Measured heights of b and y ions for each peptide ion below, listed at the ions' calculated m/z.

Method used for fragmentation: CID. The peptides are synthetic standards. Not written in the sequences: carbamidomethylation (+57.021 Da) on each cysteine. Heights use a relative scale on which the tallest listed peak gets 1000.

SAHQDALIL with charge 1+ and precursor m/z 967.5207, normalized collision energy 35
424.1939;20 "b4"
539.2208;30 "b5"
610.2579;110 "b6"
723.3420;500 "b7"
809.4516;90 "y7"
836.4261;1000 "b8"

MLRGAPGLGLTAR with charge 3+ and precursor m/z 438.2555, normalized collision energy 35
230.6475;30 "y4²⁺"
246.1561;80 "y2"
259.1583;50 "y5²⁺"
313.6758;30 "b6²⁺"
315.7003;40 "y6²⁺"
342.1865;30 "b7²⁺"
347.2037;440 "y3"
392.7374;90 "y8²⁺"
398.7285;1000 "b8²⁺"
427.2393;320 "b9²⁺"
428.2560;60 "y9²⁺"
460.2878;170 "y4"
483.7813;420 "b10²⁺"
517.3093;680 "y5"
529.2915;50 "b5"
534.8173;110 "y11²⁺"
591.3593;20 "y12²⁺"
630.3933;10 "y6"
683.3657;90 "b7"
687.4148;20 "y7"
796.4498;90 "b8"
853.4713;70 "b9"

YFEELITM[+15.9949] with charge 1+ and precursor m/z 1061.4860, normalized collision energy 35
311.1390;20 "b2"
380.1850;30 "y3"
440.1816;80 "b3"
493.2690;60 "y4"
569.2242;110 "b4"
622.3116;30 "y5"
682.3083;650 "b5"
751.3542;40 "y6"
795.3923;1000 "b6"
896.4400;300 "b7"

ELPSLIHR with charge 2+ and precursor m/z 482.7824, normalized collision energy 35
175.1190;40 "y1"
243.1339;50 "b2"
312.1779;70 "y2"
313.1927;20 "y5²⁺"
361.7190;1000 "y6²⁺"
395.7265;10 "b7²⁺"
418.2610;40 "y7²⁺"
425.2619;70 "y3"
538.3460;30 "y4"
540.3028;10 "b5"
625.3780;30 "y5"
722.4308;260 "y6"
790.4457;20 "b7"

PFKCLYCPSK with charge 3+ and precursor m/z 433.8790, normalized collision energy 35
147.1128;50 "y1"
234.1448;30 "y2"
245.1284;60 "b2"
246.1178;50 "y4²⁺"
267.1307;30 "b4²⁺"
323.6727;100 "b5²⁺"
327.6494;50 "y5²⁺"
331.1976;260 "y3"
373.2234;40 "b3"
384.1915;20 "y6²⁺"
405.2044;120 "b6²⁺"
464.2068;20 "y7²⁺"
485.2197;100 "b7²⁺"
491.2282;320 "y4"
528.2543;410 "y8²⁺"
533.2541;50 "b4"
577.2621;80 "b9²⁺"
601.7885;1000 "y9²⁺"
646.3381;30 "b5"
654.2916;260 "y5"
767.3756;40 "y6"
809.4014;30 "b6"
927.4063;110 "y7"
969.4321;40 "b7"

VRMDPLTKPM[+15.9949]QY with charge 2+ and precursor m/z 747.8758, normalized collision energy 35
256.1768;20 "b2"
310.1397;20 "y2"
387.2173;20 "b3"
457.1751;20 "y3"
502.2442;1000 "b4"
554.2279;290 "y4"
554.7708;50 "y9²⁺"
657.3389;50 "b11²⁺"
682.3229;80 "y5"
698.3416;10 "y11²⁺"
712.3810;90 "b6"
783.3705;40 "y6"
813.4287;90 "b7"
941.5237;490 "b8"
993.5074;580 "y8"
1185.6118;10 "b10"

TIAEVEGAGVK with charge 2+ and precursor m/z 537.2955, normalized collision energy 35
215.1390;180 "b2"
216.1343;10 "y5²⁺"
286.1761;40 "b3"
303.2027;30 "y3"
374.2398;10 "y4"
415.2187;70 "b4"
430.2296;40 "y9²⁺"
431.2613;90 "y5"
486.7717;20 "y10²⁺"
514.2871;50 "b5"
560.3038;120 "y6"
643.3297;40 "b6"
659.3723;120 "y7"
700.3512;10 "b7"
771.3883;20 "b8"
788.4149;110 "y8"
859.4520;1000 "y9"
927.4782;60 "b10"

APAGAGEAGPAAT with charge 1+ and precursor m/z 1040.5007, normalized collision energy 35
359.1925;10 "y4"
368.1928;20 "b5"
487.2511;50 "y6"
554.2569;50 "b7"
616.2937;20 "y7"
625.2940;170 "b8"
673.3151;50 "y8"
682.3155;220 "b9"
744.3522;20 "y9"
779.3682;110 "b10"
801.3737;20 "y10"
850.4053;240 "b11"
921.4424;1000 "b12"